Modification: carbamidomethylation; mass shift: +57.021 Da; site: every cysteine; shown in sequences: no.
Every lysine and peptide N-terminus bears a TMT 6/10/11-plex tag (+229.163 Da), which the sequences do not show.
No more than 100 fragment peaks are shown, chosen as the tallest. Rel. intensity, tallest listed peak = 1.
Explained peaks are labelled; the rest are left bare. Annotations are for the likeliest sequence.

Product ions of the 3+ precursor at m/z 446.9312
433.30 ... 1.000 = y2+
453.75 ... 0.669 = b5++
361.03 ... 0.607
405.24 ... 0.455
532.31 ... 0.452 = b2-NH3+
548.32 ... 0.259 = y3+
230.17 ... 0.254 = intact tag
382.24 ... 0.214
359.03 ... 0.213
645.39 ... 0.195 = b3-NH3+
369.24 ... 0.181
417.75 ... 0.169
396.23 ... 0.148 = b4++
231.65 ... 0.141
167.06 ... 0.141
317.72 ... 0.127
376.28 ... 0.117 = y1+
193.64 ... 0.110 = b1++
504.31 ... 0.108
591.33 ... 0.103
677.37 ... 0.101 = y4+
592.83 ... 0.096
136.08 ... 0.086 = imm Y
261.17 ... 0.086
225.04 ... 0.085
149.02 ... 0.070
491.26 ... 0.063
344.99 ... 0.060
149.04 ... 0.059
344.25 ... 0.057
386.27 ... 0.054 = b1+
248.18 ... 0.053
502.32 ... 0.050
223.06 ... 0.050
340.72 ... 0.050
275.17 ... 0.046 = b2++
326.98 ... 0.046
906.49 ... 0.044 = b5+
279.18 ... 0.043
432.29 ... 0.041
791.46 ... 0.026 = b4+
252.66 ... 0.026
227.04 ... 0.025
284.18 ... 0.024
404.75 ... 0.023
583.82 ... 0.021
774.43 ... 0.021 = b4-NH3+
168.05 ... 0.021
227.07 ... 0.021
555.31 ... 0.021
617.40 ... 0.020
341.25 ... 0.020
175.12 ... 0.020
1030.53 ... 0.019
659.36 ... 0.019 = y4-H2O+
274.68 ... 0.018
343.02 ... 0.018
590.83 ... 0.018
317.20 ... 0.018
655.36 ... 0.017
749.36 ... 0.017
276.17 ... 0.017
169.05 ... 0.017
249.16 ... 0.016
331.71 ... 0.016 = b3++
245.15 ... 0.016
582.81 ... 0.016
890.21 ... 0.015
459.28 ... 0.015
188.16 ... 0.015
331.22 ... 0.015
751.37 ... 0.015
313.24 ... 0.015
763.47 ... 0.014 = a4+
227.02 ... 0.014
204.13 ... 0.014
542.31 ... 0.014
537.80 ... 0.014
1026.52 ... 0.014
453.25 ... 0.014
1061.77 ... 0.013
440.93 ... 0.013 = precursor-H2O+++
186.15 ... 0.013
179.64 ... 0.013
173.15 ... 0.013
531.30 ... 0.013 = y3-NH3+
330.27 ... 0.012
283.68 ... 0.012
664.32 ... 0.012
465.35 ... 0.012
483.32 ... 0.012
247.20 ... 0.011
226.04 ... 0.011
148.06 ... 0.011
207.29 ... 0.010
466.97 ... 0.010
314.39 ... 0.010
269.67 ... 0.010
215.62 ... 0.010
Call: RYLEN[Deamidated]GK [secure, 99%]
Modifications: deamidation on N5
Chemical formula: C54[13C]8H101N13[15N]2O17
Error: +0.7 ppm
Share of listed intensity explained: 47%
Bond coverage: 6 of 6
Measured neutral mass: 1337.772 Da

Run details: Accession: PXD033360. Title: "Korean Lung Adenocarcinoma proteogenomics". The sample was prepared from Homo sapiens. Sample details: material: lung tissue; clinical group: never-smoker lung adenocarcinoma without EGFR or ALK alteration; extract: tryptic peptides, high-pH reversed-phase fraction, global proteome; fraction: 17. The digestion used trypsin. Spectra from Q Exactive, fragmentation method HCD.